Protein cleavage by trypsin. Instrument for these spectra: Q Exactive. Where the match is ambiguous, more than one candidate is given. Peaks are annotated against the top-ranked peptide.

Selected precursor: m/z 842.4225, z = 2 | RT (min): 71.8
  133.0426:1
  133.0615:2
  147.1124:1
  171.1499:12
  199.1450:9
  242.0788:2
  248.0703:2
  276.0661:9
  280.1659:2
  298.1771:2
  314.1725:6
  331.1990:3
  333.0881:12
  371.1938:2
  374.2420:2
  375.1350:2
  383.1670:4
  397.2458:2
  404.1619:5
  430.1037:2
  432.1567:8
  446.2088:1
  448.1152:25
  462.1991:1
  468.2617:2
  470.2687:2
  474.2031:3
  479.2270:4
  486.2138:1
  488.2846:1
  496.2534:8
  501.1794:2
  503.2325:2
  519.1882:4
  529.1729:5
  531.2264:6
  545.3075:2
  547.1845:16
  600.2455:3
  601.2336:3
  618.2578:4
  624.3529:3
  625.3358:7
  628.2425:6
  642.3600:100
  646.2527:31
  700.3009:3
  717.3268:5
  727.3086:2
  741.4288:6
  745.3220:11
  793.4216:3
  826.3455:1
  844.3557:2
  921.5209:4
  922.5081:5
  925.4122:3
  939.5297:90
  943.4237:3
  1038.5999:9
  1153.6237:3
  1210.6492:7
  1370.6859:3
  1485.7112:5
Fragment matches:
- y1 +K, 147.11
- y3 +NI, 374.24
- y4 +N, 488.28
- y5 +G, 545.31
- y6 +P, 642.36
- y7 +V, 741.43
- y9 +PT, 939.53
- y9^2, 470.27
- y10 +V, 1038.60
- y11 +D, 1153.62
- y12 +G, 1210.65
- y13 +C(+57.02), 1370.69
- y14 +D, 1485.71
- b2 +VV, 199.15
- b3 +D, 314.17
- b4 +C(+57.02), 474.20
- b5 +G, 531.23
- b6 +D, 646.25
- b7 +V, 745.32
- b9 +PT, 943.42
- y6-17, 625.34
- y9-18, 921.52
- y9-17, 922.51
- b6-18, 628.24
- b7-18, 727.31
- b9-18, 925.41
- a2, 171.15
- a4, 446.21
- a5, 503.23
- a6, 618.26
- a7, 717.33
- int(DC(+57.02)-28), 248.07
- int(DC(+57.02)), 276.07
- int(VPT-18), 280.17
- int(VPT), 298.18
- int(DC(+57.02)G), 333.09
- int(VDC(+57.02)), 375.14
- int(PGNN), 383.17
- int(VPTV), 397.25
- int(VDC(+57.02)G), 432.16
- int(DC(+57.02)GD), 448.12
- int(PGNNI), 496.25
- imm(C(cam)), 133.04
Top candidate: VVDC(+57.02)GDVPTVPGNNIK (0.99)
Molecular formula: C71H118N20O25S | Monoisotopic mass: 1682.8298 Da | Precursor error: +0.4 ppm | Neutral mass: 1682.830 Da